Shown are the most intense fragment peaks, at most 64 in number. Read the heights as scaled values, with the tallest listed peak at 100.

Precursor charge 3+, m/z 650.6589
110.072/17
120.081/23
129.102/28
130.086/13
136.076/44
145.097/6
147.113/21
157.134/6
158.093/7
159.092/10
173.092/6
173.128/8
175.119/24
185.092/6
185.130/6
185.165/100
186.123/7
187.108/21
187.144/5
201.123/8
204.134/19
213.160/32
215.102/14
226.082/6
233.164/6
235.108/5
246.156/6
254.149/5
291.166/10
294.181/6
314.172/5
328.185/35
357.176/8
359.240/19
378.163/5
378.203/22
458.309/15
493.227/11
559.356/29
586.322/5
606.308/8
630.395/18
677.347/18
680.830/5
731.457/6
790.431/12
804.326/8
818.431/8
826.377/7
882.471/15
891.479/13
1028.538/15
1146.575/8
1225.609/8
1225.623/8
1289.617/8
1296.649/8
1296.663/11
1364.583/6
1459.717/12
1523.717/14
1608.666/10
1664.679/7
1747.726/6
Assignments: 147.113 y1, 204.134 y2, 291.166 y3, 378.203 y4, 493.227 y5, 606.308 y6, 677.347 y7, 790.431 y8, 891.479 y9, 1028.538 y10, 1289.617 y13, 680.830 y14^2, 1523.717 y15, 213.160 b2, 328.185 b3, 129.102 y1-H2O, 130.086 y1-NH3, 186.123 y2-H2O, 187.108 y2-NH3, 1225.623 y13-CH4SO, 1296.649 y14-CH4SO, 1459.717 y15-CH4SO, 185.165 a2, 157.134 internal IA-CO, 185.130 internal IA, 215.102 internal VD, 235.108 internal YA, 314.172 internal VDV, 110.072 imm(H), 136.076 imm(Y)
Hits:
- IVDVYAGGM[+15.9949]HTIALDSSGK (very high)
Modifications: oxidation on M9; Calculated monoisotopic mass: 1948.9564 Da; Intensity explained: 62%; Bond coverage: 15 of 18; Neutral mass: 1948.955 Da

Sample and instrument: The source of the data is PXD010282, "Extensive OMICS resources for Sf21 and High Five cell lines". The study covers Spodoptera frugiperda and Trichoplusia ni. Conditions of this sample: strain: Sf21; material: cells; extract: tryptic peptides, high pH reversed-phase prefractionated; method: MaxQuant Andromeda peak list, HCD FTMS. enzyme=trypsin. The peak lists were processed by MaxQuant, which moves fragments of known charge to their 1+ m/z.